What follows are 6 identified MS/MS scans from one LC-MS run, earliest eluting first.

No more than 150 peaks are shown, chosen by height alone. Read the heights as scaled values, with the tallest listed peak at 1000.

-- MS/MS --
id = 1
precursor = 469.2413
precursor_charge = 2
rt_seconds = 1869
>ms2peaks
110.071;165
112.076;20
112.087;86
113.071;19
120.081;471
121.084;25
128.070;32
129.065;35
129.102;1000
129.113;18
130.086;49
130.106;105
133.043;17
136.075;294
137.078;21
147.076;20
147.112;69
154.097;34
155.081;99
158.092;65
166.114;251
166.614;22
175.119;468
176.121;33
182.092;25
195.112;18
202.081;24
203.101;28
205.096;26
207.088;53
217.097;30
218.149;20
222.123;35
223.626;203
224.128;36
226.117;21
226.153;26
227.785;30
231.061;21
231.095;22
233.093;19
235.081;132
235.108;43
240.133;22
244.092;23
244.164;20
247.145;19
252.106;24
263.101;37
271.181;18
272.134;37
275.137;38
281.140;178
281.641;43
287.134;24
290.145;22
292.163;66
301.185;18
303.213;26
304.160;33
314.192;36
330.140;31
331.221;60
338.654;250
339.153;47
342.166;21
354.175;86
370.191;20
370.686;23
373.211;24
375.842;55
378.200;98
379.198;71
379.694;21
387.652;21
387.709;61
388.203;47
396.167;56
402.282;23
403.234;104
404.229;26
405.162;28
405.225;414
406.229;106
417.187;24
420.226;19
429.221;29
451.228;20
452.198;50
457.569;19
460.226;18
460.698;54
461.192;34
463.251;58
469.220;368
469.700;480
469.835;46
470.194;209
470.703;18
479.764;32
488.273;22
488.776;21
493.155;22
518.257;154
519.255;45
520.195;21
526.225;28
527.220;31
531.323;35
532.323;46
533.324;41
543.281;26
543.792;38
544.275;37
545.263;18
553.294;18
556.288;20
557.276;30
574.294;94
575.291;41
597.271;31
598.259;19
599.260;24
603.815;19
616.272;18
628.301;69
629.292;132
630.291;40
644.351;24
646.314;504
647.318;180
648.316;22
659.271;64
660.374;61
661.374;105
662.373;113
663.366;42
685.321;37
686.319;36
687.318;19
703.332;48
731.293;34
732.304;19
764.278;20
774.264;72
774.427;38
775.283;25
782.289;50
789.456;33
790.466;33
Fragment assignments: 175.119 is y1 +R, 304.160 is y2 +E, 518.257 is y4 +DV, 646.314 is y5 +Q, 387.709 is y6^2+ +K, 292.163 is b2 +YK, 420.226 is b3 +Q, 158.092 is y1-NH3, 287.134 is y2-NH3, 628.301 is y5-H2O, 629.292 is y5-NH3, 379.198 is y6-NH3^2+, 275.137 is b2-NH3, 112.087 is imm(R-NH3), 129.113 is imm(R), 136.075 is imm(Y), 137.078 is imm(Y) isotope, 176.121 is y1 isotope, 519.255 is y4 isotope, 630.291 is y5-NH3 isotope, 647.318 is y5 isotope, 648.316 is y5 2nd isotope
Possible peptides: {"YKQDVER": "99%"}
Monoisotopic mass: 936.4665 Da
Mass error: +1.7 ppm
Bonds covered: 5 of 6
From protein: Structural maintenance of chromosomes protein 5 (Smc5, Q8CG46)
Residues: 246-252
Order not shown by the fragments: D4-V5

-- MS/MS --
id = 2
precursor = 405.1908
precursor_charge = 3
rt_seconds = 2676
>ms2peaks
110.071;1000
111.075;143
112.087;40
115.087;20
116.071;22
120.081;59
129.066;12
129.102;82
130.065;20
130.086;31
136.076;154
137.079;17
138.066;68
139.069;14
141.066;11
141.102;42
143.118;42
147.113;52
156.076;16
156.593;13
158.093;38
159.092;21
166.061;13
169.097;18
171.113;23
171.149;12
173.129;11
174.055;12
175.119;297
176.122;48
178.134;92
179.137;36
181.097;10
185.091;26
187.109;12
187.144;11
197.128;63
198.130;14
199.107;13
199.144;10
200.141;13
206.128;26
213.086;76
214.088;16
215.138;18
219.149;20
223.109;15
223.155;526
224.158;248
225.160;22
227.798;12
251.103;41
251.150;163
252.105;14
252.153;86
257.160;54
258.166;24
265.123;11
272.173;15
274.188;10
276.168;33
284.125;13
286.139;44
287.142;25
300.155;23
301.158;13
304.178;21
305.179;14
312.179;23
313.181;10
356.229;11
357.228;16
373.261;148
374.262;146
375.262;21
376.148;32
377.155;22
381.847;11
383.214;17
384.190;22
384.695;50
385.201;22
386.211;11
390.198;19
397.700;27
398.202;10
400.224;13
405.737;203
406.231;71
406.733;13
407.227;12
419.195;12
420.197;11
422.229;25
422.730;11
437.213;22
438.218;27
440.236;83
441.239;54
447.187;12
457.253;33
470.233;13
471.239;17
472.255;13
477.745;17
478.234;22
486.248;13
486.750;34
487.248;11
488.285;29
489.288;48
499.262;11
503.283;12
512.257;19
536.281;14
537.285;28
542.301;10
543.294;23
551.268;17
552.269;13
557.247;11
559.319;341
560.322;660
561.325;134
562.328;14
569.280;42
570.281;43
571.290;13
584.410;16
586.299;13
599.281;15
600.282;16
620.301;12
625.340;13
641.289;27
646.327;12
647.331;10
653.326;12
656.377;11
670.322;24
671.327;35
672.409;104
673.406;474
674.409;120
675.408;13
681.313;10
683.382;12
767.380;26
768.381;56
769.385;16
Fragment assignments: 175.119 is y1 +R, 312.179 is y2 +H, 156.593 is y2^2+, 383.214 is y3 +A, 440.236 is y4 +G, 569.280 is y5 +E, 670.322 is y6 +T, 767.380 is y7 +P, 384.190 is y7^2+, 169.097 is b2 +AP, 284.125 is b3 +D, 447.187 is b4 +Y, 158.093 is y1-NH3, 422.229 is y4-H2O, 551.268 is y5-H2O, 141.102 is a2, 419.195 is a4, 376.148 is internal-PDY, 110.071 is imm(H), 112.087 is imm(R-NH3), 136.076 is imm(Y), 111.075 is imm(H) isotope, 137.079 is imm(Y) isotope, 176.122 is y1 isotope, 313.181 is y2 isotope, 552.269 is y5-H2O isotope
Possible peptides: {"APDYPTEGAHR": "99%"}
Monoisotopic mass: 1212.5523 Da
Mass error: -1.5 ppm
Bonds covered: 9 of 10
Order not shown by the fragments: A1-P2
Likely also present: HIADVVR/2 at m/z 405.23, with 251.150 is b2, 274.188 is y2, 437.213 is b4, 488.285 is y4, 536.281 is b5, 559.319 is y5, 672.409 is y6

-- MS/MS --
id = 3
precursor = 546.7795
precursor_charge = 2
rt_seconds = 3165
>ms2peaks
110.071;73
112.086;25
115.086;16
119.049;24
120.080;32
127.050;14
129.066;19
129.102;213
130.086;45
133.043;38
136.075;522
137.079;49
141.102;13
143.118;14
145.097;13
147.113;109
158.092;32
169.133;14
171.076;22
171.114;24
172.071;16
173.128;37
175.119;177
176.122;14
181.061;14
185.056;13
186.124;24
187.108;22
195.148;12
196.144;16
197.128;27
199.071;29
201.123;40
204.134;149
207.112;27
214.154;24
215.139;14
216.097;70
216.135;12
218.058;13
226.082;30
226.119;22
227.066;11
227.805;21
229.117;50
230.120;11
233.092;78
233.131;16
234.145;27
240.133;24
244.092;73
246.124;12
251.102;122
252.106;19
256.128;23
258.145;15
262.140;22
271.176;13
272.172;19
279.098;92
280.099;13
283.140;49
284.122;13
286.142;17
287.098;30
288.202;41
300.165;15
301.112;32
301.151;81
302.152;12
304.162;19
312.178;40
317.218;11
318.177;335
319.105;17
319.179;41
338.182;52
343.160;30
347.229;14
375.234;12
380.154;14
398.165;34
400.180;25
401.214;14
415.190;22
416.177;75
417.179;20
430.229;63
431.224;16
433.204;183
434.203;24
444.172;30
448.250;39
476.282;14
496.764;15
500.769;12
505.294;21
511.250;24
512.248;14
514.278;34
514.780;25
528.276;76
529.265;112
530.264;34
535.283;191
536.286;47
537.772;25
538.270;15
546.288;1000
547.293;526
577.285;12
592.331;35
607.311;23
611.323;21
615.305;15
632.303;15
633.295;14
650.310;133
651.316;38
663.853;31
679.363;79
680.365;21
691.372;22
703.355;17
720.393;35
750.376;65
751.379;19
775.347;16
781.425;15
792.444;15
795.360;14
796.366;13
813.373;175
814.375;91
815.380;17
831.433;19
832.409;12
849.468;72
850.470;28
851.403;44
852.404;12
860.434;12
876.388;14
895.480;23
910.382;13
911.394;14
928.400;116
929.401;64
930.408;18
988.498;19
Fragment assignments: 147.113 is y1 +K, 234.145 is y2 +S, 347.229 is y3 +L, 505.294 is y5 +GT, 592.331 is y6 +S, 679.363 is y7 +S, 792.444 is y8 +L, 849.468 is y9 +G, 244.092 is b2 +NE, 301.112 is b3 +G, 129.102 is y1-H2O, 130.086 is y1-NH3, 216.135 is y2-H2O, 226.082 is b2-H2O, 227.066 is b2-NH3, 216.097 is a2, 537.772 is precursor-H2O^2+, 538.270 is precursor-H2O^2+ isotope, 680.365 is y7 isotope, 850.470 is y9 isotope
Possible peptides: {"NEGLSSGTLSK": "90%"}
Monoisotopic mass: 1091.5459 Da
Mass error: -1.3 ppm
Bonds covered: 8 of 10
From protein: Triple functional domain protein (Trio, Q0KL02)
Residues: 1836-1846
Order not shown by the fragments: N1-E2, G7-T8
Likely also present: YDYDSSSVR/2 at m/z 546.24, with 175.119 is y1, 279.098 is b2, 448.250 is y4, 535.283 is y5, 650.310 is y6, 813.373 is y7, 928.400 is y8

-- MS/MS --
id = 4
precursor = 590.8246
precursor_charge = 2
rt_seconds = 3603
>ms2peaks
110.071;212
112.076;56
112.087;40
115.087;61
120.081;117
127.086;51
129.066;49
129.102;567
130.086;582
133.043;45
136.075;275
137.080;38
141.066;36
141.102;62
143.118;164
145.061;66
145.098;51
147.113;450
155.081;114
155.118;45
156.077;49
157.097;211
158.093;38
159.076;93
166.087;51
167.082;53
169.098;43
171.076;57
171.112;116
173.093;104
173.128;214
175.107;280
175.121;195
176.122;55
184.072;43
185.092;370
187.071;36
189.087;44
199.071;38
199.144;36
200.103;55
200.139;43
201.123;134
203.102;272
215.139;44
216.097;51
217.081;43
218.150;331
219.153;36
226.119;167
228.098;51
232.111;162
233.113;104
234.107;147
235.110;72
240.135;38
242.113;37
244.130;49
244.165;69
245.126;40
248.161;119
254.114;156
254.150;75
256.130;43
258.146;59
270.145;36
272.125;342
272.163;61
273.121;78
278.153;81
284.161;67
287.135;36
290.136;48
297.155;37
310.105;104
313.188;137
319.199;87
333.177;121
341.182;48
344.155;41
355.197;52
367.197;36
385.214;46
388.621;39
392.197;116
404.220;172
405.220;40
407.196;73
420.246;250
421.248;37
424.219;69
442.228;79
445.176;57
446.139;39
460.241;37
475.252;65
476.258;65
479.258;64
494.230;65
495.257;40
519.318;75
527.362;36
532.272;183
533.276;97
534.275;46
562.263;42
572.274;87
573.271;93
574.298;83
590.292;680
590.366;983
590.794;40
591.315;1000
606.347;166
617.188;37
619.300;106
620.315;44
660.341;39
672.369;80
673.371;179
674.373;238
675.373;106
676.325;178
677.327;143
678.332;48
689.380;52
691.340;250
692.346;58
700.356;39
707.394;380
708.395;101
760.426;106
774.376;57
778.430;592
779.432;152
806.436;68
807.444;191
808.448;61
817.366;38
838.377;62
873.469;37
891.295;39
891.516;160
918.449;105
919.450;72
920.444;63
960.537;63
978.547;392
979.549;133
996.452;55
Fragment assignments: 147.113 is y1 +K, 248.161 is y2 +T, 319.199 is y3 +A, 420.246 is y4 +T, 519.318 is y5 +V, 606.347 is y6 +S, 707.394 is y7 +T, 778.430 is y8 +A, 891.516 is y9 +L, 978.547 is y10 +S, 203.102 is b2 +TT, 290.136 is b3 +S, 129.102 is y1-H2O, 130.086 is y1-NH3, 689.380 is y7-H2O, 760.426 is y8-H2O, 960.537 is y10-H2O, 185.092 is b2-H2O, 272.125 is b3-H2O, 175.107 is a2, 254.150 is internal-SLA-H2O, 272.163 is internal-SLA, 421.248 is y4 isotope, 708.395 is y7 isotope, 779.432 is y8 isotope, 979.549 is y10 isotope
Possible peptides: {"TTSLATSVTATK": "99%"}
Monoisotopic mass: 1179.6347 Da
Mass error: -0.0 ppm
Bonds covered: 10 of 11
From protein: Serine/threonine-protein phosphatase 4 regulatory subunit 3B (Ppp4r3b, Q922R5)
Residues: 778-789
Order not shown by the fragments: none

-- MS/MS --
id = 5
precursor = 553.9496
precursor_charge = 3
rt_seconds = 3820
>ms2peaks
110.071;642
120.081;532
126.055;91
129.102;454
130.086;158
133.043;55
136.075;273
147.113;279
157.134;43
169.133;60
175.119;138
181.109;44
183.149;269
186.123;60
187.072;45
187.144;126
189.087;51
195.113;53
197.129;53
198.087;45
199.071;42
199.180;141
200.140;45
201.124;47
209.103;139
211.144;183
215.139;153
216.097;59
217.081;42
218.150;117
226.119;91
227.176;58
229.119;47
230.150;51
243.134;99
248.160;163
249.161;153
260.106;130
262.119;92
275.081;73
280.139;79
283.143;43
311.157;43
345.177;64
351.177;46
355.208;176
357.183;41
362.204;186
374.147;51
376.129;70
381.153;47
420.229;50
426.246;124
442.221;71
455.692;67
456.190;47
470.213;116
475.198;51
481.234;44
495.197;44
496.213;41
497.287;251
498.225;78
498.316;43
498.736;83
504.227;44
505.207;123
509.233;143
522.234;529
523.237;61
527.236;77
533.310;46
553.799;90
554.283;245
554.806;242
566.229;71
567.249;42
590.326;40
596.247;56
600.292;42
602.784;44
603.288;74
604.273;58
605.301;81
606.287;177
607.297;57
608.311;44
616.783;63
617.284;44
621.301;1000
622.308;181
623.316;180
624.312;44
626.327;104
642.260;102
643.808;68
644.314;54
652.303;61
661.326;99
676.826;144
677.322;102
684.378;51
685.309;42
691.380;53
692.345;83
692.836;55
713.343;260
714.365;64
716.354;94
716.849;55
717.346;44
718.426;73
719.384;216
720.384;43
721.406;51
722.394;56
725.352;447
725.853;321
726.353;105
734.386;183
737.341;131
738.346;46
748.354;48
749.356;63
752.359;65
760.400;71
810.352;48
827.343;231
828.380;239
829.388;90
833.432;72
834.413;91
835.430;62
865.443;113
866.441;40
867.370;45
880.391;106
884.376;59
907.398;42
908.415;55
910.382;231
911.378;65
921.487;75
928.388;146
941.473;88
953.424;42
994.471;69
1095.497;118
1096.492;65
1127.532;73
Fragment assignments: 147.113 is y1 +K, 218.150 is y2 +A, 355.208 is y3 +H, 426.246 is y4 +A, 497.287 is y5 +A, 626.327 is y6 +E, 357.183 is y7^2+ +S, 828.380 is y8 +D, 941.473 is y9 +L, 1127.532 is y11 +GE, 676.826 is y13^2+ +PQ, 725.352 is y14^2+ +P, 211.144 is b2 +LP, 533.310 is b5 +PPQ, 590.326 is b6 +G, 129.102 is y1-H2O, 130.086 is y1-NH3, 200.140 is y2-H2O, 201.124 is y2-NH3, 608.311 is y6-H2O, 183.149 is a2, 280.139 is internal-AAH, 351.177 is internal-AAHA, 509.233 is internal-PPQGE, 606.287 is internal-PPPQGE, 110.071 is imm(H), 677.322 is y13^2+ isotope, 725.853 is y14^2+ isotope, 726.353 is y14^2+ 2nd isotope, 829.388 is y8 isotope
Possible peptides: {"LPPPQGELDSEAAHAK": "99%"}
Monoisotopic mass: 1658.8264 Da
Mass error: +0.3 ppm
Bonds covered: 13 of 15
From protein: Coiled-coil domain-containing protein 86 (Ccdc86, Q9JJ89)
Residues: 203-218
Order not shown by the fragments: L1-P2, P4-Q5
Likely also present: FNAHGDANTIVC[Carbamidomethyl]NTK/3 at m/z 554.59, with 248.160 is y2, 262.119 is b2, 362.204 is y3, 470.213 is b4, 522.234 is y4, 527.236 is b5, 621.301 is y5, 642.260 is b6, 734.386 is y6, 827.343 is b8, 835.430 is y7, 928.388 is b9

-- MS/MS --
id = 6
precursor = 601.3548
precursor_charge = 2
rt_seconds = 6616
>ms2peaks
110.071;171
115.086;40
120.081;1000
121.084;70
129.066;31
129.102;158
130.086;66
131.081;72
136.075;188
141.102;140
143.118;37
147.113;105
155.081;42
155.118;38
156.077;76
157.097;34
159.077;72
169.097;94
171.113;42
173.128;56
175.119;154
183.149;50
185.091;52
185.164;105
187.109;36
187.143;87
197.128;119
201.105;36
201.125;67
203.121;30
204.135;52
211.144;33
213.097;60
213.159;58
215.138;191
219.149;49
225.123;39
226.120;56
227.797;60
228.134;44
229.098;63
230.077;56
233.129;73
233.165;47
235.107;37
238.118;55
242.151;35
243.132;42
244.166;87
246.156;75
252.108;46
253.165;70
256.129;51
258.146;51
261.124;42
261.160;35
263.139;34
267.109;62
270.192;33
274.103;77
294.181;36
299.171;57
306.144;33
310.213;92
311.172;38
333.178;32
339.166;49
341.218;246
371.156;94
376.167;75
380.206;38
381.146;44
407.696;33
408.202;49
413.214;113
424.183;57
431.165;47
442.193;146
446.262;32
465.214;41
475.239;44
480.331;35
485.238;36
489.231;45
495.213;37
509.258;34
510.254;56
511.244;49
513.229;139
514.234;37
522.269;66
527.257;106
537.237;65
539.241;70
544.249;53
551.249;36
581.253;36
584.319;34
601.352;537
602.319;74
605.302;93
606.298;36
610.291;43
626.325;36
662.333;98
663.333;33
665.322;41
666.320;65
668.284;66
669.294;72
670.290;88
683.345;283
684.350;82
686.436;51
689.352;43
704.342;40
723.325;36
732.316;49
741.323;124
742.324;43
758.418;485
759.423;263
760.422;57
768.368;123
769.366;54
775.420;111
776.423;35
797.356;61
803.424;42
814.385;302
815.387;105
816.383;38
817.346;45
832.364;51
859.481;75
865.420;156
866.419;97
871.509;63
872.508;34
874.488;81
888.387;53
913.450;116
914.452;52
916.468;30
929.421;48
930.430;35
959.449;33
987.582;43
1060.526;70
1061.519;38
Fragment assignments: 147.113 is y1 +K, 204.135 is y2 +G, 333.178 is y3 +E, 446.262 is y4 +L, 662.333 is y6 +SE, 775.420 is y7 +I, 874.488 is y8 +V, 987.582 is y9 +L, 215.138 is b2 +LT, 129.102 is y1-H2O, 130.086 is y1-NH3, 187.109 is y2-NH3, 197.128 is b2-H2O, 310.213 is b3-H2O, 187.143 is a2, 601.352 is precursor^2+, 663.333 is y6 isotope, 776.423 is y7 isotope
Possible peptides: {"LTLVISELEGK": "90%"}
Monoisotopic mass: 1200.6966 Da
Mass error: -1.3 ppm
Bonds covered: 8 of 10
From protein: Tripartite motif-containing protein 26 (Trim26, Q99PN3)
Residues: 235-245
Order not shown by the fragments: L1-T2, S6-E7

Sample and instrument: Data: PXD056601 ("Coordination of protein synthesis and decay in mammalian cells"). Sample origin: Mus musculus. Proteolysis was carried out with trypsin. MS2 spectra: HCD, acquired on Orbitrap Exploris 480.